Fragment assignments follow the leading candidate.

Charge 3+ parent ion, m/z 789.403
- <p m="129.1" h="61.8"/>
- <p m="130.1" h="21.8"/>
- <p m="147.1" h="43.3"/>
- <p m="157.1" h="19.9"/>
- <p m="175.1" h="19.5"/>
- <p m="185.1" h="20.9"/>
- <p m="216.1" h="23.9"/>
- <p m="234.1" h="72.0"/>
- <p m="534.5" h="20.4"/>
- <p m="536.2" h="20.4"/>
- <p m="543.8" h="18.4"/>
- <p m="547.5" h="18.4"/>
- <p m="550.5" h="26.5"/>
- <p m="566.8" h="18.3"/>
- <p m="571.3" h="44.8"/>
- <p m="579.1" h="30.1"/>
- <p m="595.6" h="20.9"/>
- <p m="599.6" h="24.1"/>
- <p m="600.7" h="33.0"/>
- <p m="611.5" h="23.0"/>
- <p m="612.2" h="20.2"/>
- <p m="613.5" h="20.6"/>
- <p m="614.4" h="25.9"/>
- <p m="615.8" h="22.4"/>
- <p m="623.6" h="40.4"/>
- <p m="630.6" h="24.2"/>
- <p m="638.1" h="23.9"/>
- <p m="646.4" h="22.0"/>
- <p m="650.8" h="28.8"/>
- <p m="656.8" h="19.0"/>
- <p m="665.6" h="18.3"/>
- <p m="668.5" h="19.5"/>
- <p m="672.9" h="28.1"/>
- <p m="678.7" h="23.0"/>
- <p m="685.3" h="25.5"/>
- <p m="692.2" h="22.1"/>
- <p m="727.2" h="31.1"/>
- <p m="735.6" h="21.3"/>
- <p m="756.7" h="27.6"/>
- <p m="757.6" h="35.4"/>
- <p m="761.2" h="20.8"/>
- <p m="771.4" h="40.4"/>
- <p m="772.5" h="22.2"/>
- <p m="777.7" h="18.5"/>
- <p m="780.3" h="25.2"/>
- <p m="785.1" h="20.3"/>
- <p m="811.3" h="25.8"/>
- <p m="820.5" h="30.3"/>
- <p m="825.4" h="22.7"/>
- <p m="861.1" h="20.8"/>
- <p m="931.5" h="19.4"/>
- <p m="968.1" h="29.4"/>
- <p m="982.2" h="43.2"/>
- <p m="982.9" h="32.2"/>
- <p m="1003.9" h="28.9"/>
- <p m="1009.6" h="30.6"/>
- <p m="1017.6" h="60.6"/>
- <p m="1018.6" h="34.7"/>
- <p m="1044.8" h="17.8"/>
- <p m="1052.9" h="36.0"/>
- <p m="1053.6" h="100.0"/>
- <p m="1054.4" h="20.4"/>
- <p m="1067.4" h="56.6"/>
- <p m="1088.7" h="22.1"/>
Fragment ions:
mz,ion
147.1,y1
234.1,y2
630.6,y6
727.2,y7
571.3,y10++
771.4,y14++
685.3,y18+++
185.1,b2
825.4,b7
820.5,b14++
547.5,b14+++
982.2,b17++
1017.6,b18++
1067.4,b19++
129.1,y1-H2O
216.1,y2-H2O
157.1,a2
612.2,y6-H2O or b16+++
678.7,y12++ or b18+++
Best hit: LAEERPEKGSEQERPPEAVSK - 0.99
Modifications: none | Chemical formula: C99H164N30O37 | Share of listed intensity explained: 37% | Backbone bonds with an ion: 10 of 20 | Residues the ladder does not order: L1-A2, E4-E7, K8-E11, Q12-R14, P16-E17

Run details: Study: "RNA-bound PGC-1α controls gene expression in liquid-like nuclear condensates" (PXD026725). Taxonomy: Mus musculus. Cleaved with trypsin. Fragments were measured at unit resolution, so match them within 0.5 m/z.